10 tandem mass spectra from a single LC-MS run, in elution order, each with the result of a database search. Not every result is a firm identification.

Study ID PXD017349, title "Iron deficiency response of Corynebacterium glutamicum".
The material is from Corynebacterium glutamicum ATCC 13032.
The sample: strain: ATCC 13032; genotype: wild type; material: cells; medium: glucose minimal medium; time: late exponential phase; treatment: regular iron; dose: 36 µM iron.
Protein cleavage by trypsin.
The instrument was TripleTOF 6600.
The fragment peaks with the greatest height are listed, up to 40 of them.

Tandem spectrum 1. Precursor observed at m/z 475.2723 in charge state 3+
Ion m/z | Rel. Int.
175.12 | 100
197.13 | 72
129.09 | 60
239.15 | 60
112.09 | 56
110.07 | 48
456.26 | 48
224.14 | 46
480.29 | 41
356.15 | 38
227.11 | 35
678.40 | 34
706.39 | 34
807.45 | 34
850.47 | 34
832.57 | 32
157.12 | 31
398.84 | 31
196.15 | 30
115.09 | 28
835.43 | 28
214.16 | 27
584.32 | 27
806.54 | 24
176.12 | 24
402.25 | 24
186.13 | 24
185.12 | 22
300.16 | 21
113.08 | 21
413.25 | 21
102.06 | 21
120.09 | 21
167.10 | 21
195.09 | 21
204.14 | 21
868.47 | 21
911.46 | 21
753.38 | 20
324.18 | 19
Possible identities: unassigned
Observed mass: 1422.795 Da

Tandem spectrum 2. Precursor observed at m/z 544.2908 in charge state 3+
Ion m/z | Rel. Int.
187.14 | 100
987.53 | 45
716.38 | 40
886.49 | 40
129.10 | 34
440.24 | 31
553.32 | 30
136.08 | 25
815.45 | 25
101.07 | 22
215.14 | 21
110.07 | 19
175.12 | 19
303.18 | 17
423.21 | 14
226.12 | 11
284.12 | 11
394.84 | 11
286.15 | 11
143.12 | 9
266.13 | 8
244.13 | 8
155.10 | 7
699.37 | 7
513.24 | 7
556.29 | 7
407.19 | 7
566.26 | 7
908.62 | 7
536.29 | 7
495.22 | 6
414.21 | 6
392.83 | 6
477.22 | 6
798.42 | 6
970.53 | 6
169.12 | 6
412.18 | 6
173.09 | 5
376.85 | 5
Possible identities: unidentified
Observed mass: 1629.851 Da

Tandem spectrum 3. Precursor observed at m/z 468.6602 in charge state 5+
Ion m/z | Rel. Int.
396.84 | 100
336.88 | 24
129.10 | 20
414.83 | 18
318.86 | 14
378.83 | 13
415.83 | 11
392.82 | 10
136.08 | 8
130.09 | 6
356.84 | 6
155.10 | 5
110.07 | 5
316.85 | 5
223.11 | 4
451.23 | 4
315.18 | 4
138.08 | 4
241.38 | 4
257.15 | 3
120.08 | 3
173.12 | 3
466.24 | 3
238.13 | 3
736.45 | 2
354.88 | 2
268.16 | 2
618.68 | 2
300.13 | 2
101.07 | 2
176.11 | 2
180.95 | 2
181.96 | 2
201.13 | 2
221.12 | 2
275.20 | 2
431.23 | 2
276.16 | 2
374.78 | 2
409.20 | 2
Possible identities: no peptide assigned
Observed mass: 2338.265 Da

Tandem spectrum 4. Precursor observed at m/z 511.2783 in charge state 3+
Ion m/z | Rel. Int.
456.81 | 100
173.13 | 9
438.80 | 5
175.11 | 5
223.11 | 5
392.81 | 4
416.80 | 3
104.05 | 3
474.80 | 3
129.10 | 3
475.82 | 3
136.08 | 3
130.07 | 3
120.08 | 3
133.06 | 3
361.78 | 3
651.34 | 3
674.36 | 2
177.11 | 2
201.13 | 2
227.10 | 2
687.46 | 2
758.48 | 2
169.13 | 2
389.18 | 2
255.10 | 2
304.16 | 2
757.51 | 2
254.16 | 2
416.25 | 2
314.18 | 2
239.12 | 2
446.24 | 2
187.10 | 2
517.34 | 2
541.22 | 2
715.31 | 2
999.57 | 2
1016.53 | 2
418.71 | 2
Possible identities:
1) LMEGLDDAGLTLRK | low, 60%
2) none of these | low, 40%
Observed mass: 1530.813 Da
Identified fragments: immonium M 104.05; y1-18 129.10; y6 687.46; y7 758.48; y4 517.34

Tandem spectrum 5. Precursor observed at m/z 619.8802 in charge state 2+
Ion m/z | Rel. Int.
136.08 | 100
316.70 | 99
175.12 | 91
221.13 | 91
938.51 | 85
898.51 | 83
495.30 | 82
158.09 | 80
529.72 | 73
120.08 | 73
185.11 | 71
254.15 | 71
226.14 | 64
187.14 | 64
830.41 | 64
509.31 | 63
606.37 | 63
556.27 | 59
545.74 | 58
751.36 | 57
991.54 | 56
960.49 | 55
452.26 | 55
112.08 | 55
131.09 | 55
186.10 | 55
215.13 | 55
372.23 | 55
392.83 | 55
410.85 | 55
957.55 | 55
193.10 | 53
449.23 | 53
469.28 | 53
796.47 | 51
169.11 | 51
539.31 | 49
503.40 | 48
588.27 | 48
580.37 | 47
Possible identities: no reliable match
Observed mass: 1237.746 Da

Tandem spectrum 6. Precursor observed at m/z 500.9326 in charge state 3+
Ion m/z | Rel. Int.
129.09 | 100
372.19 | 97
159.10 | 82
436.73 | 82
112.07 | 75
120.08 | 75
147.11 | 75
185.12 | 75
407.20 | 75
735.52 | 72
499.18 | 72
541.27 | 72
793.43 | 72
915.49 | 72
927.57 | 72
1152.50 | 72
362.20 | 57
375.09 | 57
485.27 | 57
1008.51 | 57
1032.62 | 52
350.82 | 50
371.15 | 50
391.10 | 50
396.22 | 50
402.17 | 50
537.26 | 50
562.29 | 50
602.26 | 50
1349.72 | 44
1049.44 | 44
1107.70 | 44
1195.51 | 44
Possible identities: no peptide assigned
Observed mass: 1499.776 Da

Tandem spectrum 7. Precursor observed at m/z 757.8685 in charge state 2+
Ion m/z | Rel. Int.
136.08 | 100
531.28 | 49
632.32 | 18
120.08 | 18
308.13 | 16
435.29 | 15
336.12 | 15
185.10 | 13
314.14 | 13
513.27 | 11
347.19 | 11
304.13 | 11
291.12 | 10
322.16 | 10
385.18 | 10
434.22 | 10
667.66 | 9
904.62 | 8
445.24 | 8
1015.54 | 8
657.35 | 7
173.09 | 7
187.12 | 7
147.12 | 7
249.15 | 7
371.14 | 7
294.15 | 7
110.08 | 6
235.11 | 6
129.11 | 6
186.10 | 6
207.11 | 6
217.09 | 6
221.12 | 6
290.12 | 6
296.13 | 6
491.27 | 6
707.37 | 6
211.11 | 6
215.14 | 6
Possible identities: no reliable match
Observed mass: 1513.722 Da

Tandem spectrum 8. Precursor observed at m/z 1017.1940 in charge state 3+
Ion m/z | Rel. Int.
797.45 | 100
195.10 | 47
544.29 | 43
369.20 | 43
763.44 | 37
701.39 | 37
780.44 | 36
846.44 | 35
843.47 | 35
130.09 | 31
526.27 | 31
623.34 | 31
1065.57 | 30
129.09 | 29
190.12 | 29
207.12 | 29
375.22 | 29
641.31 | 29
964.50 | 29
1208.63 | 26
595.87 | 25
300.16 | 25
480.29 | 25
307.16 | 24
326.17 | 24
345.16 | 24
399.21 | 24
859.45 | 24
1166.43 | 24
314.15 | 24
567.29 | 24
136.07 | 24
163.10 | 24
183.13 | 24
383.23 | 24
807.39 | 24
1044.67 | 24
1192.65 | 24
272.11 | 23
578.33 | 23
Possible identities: unassigned
Observed mass: 3048.560 Da

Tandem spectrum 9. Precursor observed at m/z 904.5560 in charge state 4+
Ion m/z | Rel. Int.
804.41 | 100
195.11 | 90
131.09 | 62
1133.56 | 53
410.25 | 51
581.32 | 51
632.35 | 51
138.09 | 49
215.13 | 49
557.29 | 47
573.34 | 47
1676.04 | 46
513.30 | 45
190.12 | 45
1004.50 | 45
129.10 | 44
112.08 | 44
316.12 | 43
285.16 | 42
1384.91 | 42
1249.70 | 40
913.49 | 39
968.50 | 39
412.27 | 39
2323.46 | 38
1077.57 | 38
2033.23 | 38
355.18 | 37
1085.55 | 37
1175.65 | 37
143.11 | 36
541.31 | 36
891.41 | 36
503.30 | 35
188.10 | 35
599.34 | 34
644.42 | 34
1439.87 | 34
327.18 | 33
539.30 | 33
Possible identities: unidentified
Observed mass: 3614.195 Da

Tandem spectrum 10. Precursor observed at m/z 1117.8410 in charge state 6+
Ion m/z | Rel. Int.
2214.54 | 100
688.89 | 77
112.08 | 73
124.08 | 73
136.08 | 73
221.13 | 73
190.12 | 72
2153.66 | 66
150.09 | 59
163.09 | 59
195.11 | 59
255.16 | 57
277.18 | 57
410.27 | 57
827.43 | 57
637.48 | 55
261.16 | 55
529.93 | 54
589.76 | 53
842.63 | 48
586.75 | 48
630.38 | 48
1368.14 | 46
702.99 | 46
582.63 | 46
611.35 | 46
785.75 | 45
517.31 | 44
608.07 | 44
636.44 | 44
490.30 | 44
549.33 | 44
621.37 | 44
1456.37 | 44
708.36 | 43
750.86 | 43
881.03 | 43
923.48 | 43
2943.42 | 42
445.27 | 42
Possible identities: no peptide assigned
Observed mass: 6701.002 Da